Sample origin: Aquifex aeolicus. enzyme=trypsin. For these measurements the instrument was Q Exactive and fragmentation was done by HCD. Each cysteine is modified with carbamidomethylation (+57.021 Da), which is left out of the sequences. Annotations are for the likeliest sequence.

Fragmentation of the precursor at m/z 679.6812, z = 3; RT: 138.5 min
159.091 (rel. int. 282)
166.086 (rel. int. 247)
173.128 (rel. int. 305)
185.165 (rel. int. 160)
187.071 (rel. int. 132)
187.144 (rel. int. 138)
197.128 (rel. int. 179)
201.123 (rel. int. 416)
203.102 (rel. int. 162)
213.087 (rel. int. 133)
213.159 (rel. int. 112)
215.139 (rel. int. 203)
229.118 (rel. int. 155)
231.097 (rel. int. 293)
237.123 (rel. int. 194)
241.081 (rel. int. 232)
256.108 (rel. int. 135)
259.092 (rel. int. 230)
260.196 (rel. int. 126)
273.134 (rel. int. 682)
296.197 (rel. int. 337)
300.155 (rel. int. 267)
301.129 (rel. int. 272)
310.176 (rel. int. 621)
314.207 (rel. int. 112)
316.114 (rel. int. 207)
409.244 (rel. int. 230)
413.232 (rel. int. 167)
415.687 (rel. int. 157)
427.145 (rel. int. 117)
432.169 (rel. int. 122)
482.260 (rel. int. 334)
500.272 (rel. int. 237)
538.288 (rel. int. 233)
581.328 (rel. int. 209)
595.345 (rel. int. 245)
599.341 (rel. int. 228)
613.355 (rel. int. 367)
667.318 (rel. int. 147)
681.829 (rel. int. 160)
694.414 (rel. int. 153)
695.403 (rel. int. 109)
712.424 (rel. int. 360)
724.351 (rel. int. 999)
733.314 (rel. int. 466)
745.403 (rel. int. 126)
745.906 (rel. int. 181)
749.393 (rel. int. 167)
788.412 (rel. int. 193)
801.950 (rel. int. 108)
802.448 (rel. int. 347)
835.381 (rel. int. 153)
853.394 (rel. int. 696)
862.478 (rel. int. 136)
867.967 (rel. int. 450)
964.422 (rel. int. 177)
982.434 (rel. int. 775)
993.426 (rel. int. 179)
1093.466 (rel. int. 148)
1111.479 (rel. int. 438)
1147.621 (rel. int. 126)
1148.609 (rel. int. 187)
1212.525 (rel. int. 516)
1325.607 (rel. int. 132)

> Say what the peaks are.
y2 at 310.176, y3 at 409.244, y4 at 538.288, y6 at 724.351, y7 at 853.394, y8 at 982.434, y9 at 1111.479, y10 at 1212.525, y11 at 1325.607, b2 at 201.123, b3 at 314.207, b6 at 613.355, b7 at 712.424, y7-H2O at 835.381, y8-H2O at 964.422, y9-H2O at 1093.466, b3-H2O at 296.197, b6-H2O at 595.345, b7-H2O at 694.414, a2 at 173.128, LV-CO internal at 185.165, EG internal at 187.071, LT-CO internal at 187.144, LT-H2O internal at 197.128, TE-CO internal at 203.102, TE-H2O internal at 213.087, LV internal at 213.159, LT internal at 215.139, VE internal at 229.118, TE internal at 231.097, EE-H2O internal at 241.081, EE internal at 259.092, VEA internal at 300.155, EEG internal at 316.114

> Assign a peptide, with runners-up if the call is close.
{"LSLVEAVLTEEEGEEVYK": "almost certain"}

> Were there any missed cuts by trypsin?
It has none.